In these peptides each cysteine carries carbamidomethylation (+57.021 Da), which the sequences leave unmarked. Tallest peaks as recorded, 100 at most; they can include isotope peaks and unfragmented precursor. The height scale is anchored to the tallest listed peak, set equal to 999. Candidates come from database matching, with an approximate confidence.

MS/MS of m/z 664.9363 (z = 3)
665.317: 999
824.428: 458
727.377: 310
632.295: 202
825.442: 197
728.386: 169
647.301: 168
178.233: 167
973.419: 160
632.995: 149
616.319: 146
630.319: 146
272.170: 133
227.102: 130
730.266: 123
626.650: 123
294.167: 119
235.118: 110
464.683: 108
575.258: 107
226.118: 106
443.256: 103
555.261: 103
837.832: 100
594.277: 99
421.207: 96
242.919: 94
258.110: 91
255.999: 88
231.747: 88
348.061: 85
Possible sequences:
* RHS[Phospho]T[Phospho]EGPEDPPPWAEK	0.90
Molecular formula: C80H119N23O33P2
Precursor error: +2.7 ppm
Share of listed intensity explained: 25%
Species: Mus musculus
Residues the ladder does not order: R1-H2, S3-D9, P12-K16
Peak identities:
b2: 294.167
y5: 630.319
y6: 727.377
y6 13C: 728.386
b6-H3PO4: 730.266
y7: 824.428

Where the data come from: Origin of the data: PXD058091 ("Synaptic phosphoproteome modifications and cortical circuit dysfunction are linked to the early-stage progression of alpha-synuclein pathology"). The biological source of the sample is Mus musculus. Sample conditions: strain: C57; material: sensorimotor cortex homogenate; treatment: alpha-synuclein preformed fibrils; time: 3 months post-injection; extract: phosphopeptide enrichment (PolyMAC). Protease: trypsin. Mass spectrometer Orbitrap Fusion Lumos, fragmentation HCD.